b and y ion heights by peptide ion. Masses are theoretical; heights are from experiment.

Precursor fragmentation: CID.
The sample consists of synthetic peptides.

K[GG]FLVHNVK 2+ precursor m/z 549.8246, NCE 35
m/z=246.181; int=7.0; assignment=y2
m/z=355.221; int=2.0; assignment=y6++
m/z=360.224; int=26.0; assignment=y3
m/z=370.216; int=3.0; assignment=b5++
m/z=390.214; int=32.0; assignment=b2
m/z=427.238; int=29.0; assignment=b6++
m/z=428.756; int=4.0; assignment=y7++
m/z=476.772; int=20.0; assignment=b7++
m/z=497.283; int=80.0; assignment=y4
m/z=503.298; int=51.0; assignment=b3
m/z=596.352; int=65.0; assignment=y5
m/z=602.366; int=41.0; assignment=b4
m/z=709.436; int=100.0; assignment=y6
m/z=739.425; int=24.0; assignment=b5
m/z=853.468; int=14.0; assignment=b6
m/z=856.504; int=17.0; assignment=y7
m/z=952.536; int=47.0; assignment=b7

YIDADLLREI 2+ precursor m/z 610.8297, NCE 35
m/z=261.145; int=5.0; assignment=y2
m/z=277.155; int=27.0; assignment=b2
m/z=392.182; int=18.0; assignment=b3
m/z=415.243; int=2.0; assignment=y7++
m/z=417.246; int=44.0; assignment=y3
m/z=463.219; int=11.0; assignment=b4
m/z=480.761; int=10.0; assignment=b8++
m/z=529.298; int=2.0; assignment=y9++
m/z=530.330; int=36.0; assignment=y4
m/z=545.282; int=61.0; assignment=b9++
m/z=578.246; int=17.0; assignment=b5
m/z=643.414; int=18.0; assignment=y5
m/z=691.330; int=18.0; assignment=b6
m/z=758.441; int=26.0; assignment=y6
m/z=804.414; int=18.0; assignment=b7
m/z=829.478; int=17.0; assignment=y7
m/z=944.505; int=100.0; assignment=y8
m/z=960.515; int=37.0; assignment=b8
m/z=1057.589; int=2.0; assignment=y9
m/z=1089.557; int=20.0; assignment=b9

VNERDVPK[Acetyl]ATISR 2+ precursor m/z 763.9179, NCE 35
m/z=262.151; int=1.0; assignment=y2
m/z=343.161; int=2.0; assignment=b3
m/z=375.235; int=3.0; assignment=y3
m/z=407.743; int=3.0; assignment=y7++
m/z=457.277; int=1.0; assignment=y8++
m/z=476.283; int=10.0; assignment=y4
m/z=490.762; int=4.0; assignment=b8++
m/z=499.262; int=11.0; assignment=b4
m/z=526.280; int=4.0; assignment=b9++
m/z=547.320; int=12.0; assignment=y5
m/z=576.804; int=5.0; assignment=b10++
m/z=592.841; int=55.0; assignment=y10++
m/z=614.289; int=78.0; assignment=b5
m/z=633.346; int=1.0; assignment=b11++
m/z=657.362; int=12.0; assignment=y11++
m/z=676.862; int=2.0; assignment=b12++
m/z=713.358; int=34.0; assignment=b6
m/z=714.384; int=8.0; assignment=y12++
m/z=717.425; int=5.0; assignment=y6
m/z=810.410; int=3.0; assignment=b7
m/z=814.478; int=100.0; assignment=y7
m/z=913.547; int=87.0; assignment=y8
m/z=980.516; int=15.0; assignment=b8
m/z=1028.573; int=33.0; assignment=y9
m/z=1051.553; int=16.0; assignment=b9
m/z=1152.601; int=10.0; assignment=b10
m/z=1265.685; int=12.0; assignment=b11
m/z=1352.717; int=16.0; assignment=b12

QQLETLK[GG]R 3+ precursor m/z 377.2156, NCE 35
m/z=175.119; int=23.0; assignment=y1
m/z=209.132; int=16.0; assignment=y2++
m/z=257.124; int=4.0; assignment=b2
m/z=265.674; int=31.0; assignment=y3++
m/z=316.198; int=100.0; assignment=y4++
m/z=370.208; int=1.0; assignment=b3
m/z=380.719; int=7.0; assignment=y5++
m/z=417.257; int=85.0; assignment=y2
m/z=437.261; int=34.0; assignment=y6++
m/z=478.264; int=1.0; assignment=b7++
m/z=499.251; int=63.0; assignment=b4
m/z=501.291; int=1.0; assignment=y7++
m/z=530.341; int=18.0; assignment=y3
m/z=600.299; int=12.0; assignment=b5
m/z=631.389; int=12.0; assignment=y4
m/z=713.383; int=2.0; assignment=b6

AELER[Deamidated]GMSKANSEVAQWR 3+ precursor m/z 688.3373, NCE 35
m/z=201.087; int=2.0; assignment=b2
m/z=314.171; int=5.0; assignment=b3
m/z=330.185; int=3.0; assignment=y5++
m/z=361.198; int=29.0; assignment=y2
m/z=394.684; int=2.0; assignment=b7++
m/z=438.200; int=5.0; assignment=b8++
m/z=443.214; int=11.0; assignment=b4
m/z=489.257; int=37.0; assignment=y3
m/z=495.244; int=8.0; assignment=y8++
m/z=502.247; int=13.0; assignment=b9++
m/z=530.762; int=1.0; assignment=y9++
m/z=537.766; int=10.0; assignment=b10++
m/z=560.294; int=100.0; assignment=y4
m/z=594.810; int=44.0; assignment=y10++
m/z=600.299; int=13.0; assignment=b5
m/z=638.304; int=45.0; assignment=b12++
m/z=657.320; int=3.0; assignment=b6
m/z=659.362; int=72.0; assignment=y5
m/z=702.825; int=31.0; assignment=b13++
m/z=703.846; int=11.0; assignment=y12++
m/z=732.357; int=51.0; assignment=y13++
m/z=752.359; int=65.0; assignment=b14++
m/z=787.878; int=22.0; assignment=b15++
m/z=788.361; int=56.0; assignment=b7
m/z=810.899; int=21.0; assignment=y14++
m/z=851.907; int=39.0; assignment=b16++
m/z=875.437; int=53.0; assignment=y7
m/z=931.963; int=9.0; assignment=y16++
m/z=944.947; int=24.0; assignment=b17++
m/z=989.480; int=19.0; assignment=y8
m/z=1003.488; int=3.0; assignment=b9
m/z=1060.517; int=4.0; assignment=y9
m/z=1074.525; int=9.0; assignment=b10
m/z=1188.568; int=6.0; assignment=b11
m/z=1275.600; int=2.0; assignment=b12
m/z=1404.642; int=1.0; assignment=b13

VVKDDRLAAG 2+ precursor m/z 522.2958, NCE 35
m/z=199.144; int=9.0; assignment=b2
m/z=413.743; int=3.0; assignment=b7++
m/z=423.227; int=100.0; assignment=y8++
m/z=442.266; int=8.0; assignment=b4
m/z=449.261; int=20.0; assignment=b8++
m/z=472.762; int=33.0; assignment=y9++
m/z=484.780; int=24.0; assignment=b9++
m/z=487.299; int=8.0; assignment=y5
m/z=557.293; int=5.0; assignment=b5
m/z=602.326; int=15.0; assignment=y6
m/z=713.394; int=2.0; assignment=b6
m/z=717.353; int=44.0; assignment=y7
m/z=826.478; int=2.0; assignment=b7
m/z=845.448; int=42.0; assignment=y8
m/z=897.515; int=4.0; assignment=b8
m/z=944.516; int=1.0; assignment=y9

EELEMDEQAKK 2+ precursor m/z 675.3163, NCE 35
m/z=259.092; int=18.0; assignment=b2
m/z=275.208; int=19.0; assignment=y2
m/z=346.245; int=11.0; assignment=y3
m/z=372.177; int=14.0; assignment=b3
m/z=425.210; int=7.0; assignment=y7++
m/z=474.303; int=15.0; assignment=y4
m/z=489.732; int=17.0; assignment=y8++
m/z=501.219; int=16.0; assignment=b4
m/z=546.274; int=100.0; assignment=y9++
m/z=602.264; int=31.0; assignment=b10++
m/z=603.346; int=72.0; assignment=y5
m/z=610.795; int=53.0; assignment=y10++
m/z=632.260; int=55.0; assignment=b5
m/z=718.373; int=54.0; assignment=y6
m/z=747.287; int=19.0; assignment=b6
m/z=849.413; int=93.0; assignment=y7
m/z=876.329; int=6.0; assignment=b7
m/z=978.456; int=48.0; assignment=y8
m/z=1004.388; int=9.0; assignment=b8
m/z=1075.425; int=13.0; assignment=b9
m/z=1091.540; int=30.0; assignment=y9
m/z=1203.520; int=16.0; assignment=b10
m/z=1220.583; int=2.0; assignment=y10

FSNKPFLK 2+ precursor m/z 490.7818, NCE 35
m/z=147.113; int=14.0; assignment=y1
m/z=235.108; int=54.0; assignment=b2
m/z=252.663; int=3.0; assignment=y4++
m/z=260.197; int=12.0; assignment=y2
m/z=316.710; int=1.0; assignment=y5++
m/z=349.151; int=4.0; assignment=b3
m/z=361.187; int=2.0; assignment=b6++
m/z=373.732; int=55.0; assignment=y6++
m/z=407.265; int=7.0; assignment=y3
m/z=417.248; int=100.0; assignment=y7++
m/z=477.246; int=18.0; assignment=b4
m/z=504.318; int=83.0; assignment=y4
m/z=574.298; int=4.0; assignment=b5
m/z=632.413; int=26.0; assignment=y5
m/z=721.367; int=17.0; assignment=b6
m/z=746.456; int=60.0; assignment=y6
m/z=833.488; int=23.0; assignment=y7
m/z=834.451; int=83.0; assignment=b7

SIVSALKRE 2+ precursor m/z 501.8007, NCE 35
m/z=148.060; int=2.0; assignment=y1
m/z=201.123; int=21.0; assignment=b2
m/z=300.192; int=7.0; assignment=b3
m/z=304.162; int=10.0; assignment=y2
m/z=308.692; int=5.0; assignment=y5++
m/z=352.208; int=17.0; assignment=y6++
m/z=387.224; int=4.0; assignment=b4
m/z=401.743; int=100.0; assignment=y7++
m/z=428.274; int=12.0; assignment=b8++
m/z=432.257; int=18.0; assignment=y3
m/z=458.261; int=13.0; assignment=b5
m/z=545.341; int=23.0; assignment=y4
m/z=571.345; int=3.0; assignment=b6
m/z=616.378; int=24.0; assignment=y5
m/z=699.440; int=1.0; assignment=b7
m/z=703.410; int=64.0; assignment=y6
m/z=802.478; int=43.0; assignment=y7
m/z=855.541; int=2.0; assignment=b8

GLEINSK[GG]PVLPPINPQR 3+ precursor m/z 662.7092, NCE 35
m/z=300.155; int=3.0; assignment=b3
m/z=362.709; int=4.0; assignment=y6++
m/z=400.230; int=2.0; assignment=y3
m/z=411.235; int=100.0; assignment=y7++
m/z=413.239; int=3.0; assignment=b4
m/z=467.777; int=8.0; assignment=y8++
m/z=514.273; int=5.0; assignment=y4
m/z=526.790; int=3.0; assignment=b9++
m/z=527.282; int=3.0; assignment=b5
m/z=565.838; int=13.0; assignment=y10++
m/z=583.332; int=14.0; assignment=b10++
m/z=614.314; int=3.0; assignment=b6
m/z=627.357; int=3.0; assignment=y5
m/z=631.859; int=8.0; assignment=b11++
m/z=686.907; int=4.0; assignment=y11++
m/z=724.410; int=16.0; assignment=y6
m/z=730.423; int=6.0; assignment=y12++
m/z=736.927; int=2.0; assignment=b13++
m/z=787.444; int=15.0; assignment=y13++
m/z=821.463; int=52.0; assignment=y7
m/z=843.986; int=9.0; assignment=y14++
m/z=856.452; int=6.0; assignment=b7
m/z=908.507; int=2.0; assignment=y15++
m/z=934.547; int=2.0; assignment=y8
m/z=1052.573; int=3.0; assignment=b9
m/z=1165.658; int=27.0; assignment=b10

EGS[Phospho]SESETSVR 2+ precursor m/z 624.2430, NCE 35
m/z=175.119; int=2.0; assignment=y1
m/z=274.187; int=11.0; assignment=y2
m/z=296.158; int=1.0; assignment=y5++
m/z=354.070; int=5.0; assignment=b3
m/z=361.219; int=54.0; assignment=y3
m/z=447.712; int=2.0; assignment=y8++
m/z=462.267; int=90.0; assignment=y4
m/z=559.722; int=16.0; assignment=y10++
m/z=570.144; int=15.0; assignment=b5
m/z=591.310; int=58.0; assignment=y5
m/z=657.176; int=4.0; assignment=b6
m/z=678.342; int=100.0; assignment=y6
m/z=786.219; int=8.0; assignment=b7
m/z=807.384; int=15.0; assignment=y7
m/z=887.267; int=2.0; assignment=b8
m/z=894.416; int=13.0; assignment=y8
m/z=974.299; int=7.0; assignment=b9
m/z=1061.415; int=1.0; assignment=y9
m/z=1073.367; int=3.0; assignment=b10

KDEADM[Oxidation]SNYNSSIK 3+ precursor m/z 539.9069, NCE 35
m/z=347.229; int=12.0; assignment=y3
m/z=353.639; int=44.0; assignment=b6++
m/z=356.187; int=20.0; assignment=y6++
m/z=373.172; int=4.0; assignment=b3
m/z=397.155; int=20.0; assignment=b7++
m/z=413.209; int=16.0; assignment=y7++
m/z=434.261; int=24.0; assignment=y4
m/z=444.209; int=8.0; assignment=b4
m/z=454.177; int=52.0; assignment=b8++
m/z=456.725; int=16.0; assignment=y8++
m/z=530.242; int=20.0; assignment=y9++
m/z=548.304; int=68.0; assignment=y5
m/z=559.236; int=28.0; assignment=b5
m/z=587.756; int=8.0; assignment=y10++
m/z=592.730; int=8.0; assignment=b10++
m/z=623.274; int=4.0; assignment=y11++
m/z=636.246; int=8.0; assignment=b11++
m/z=679.762; int=4.0; assignment=b12++
m/z=706.271; int=32.0; assignment=b6
m/z=711.367; int=100.0; assignment=y6
m/z=736.304; int=24.0; assignment=b13++
m/z=745.309; int=8.0; assignment=y13++
m/z=793.303; int=12.0; assignment=b7
m/z=825.410; int=24.0; assignment=y7
m/z=907.346; int=12.0; assignment=b8
m/z=912.442; int=20.0; assignment=y8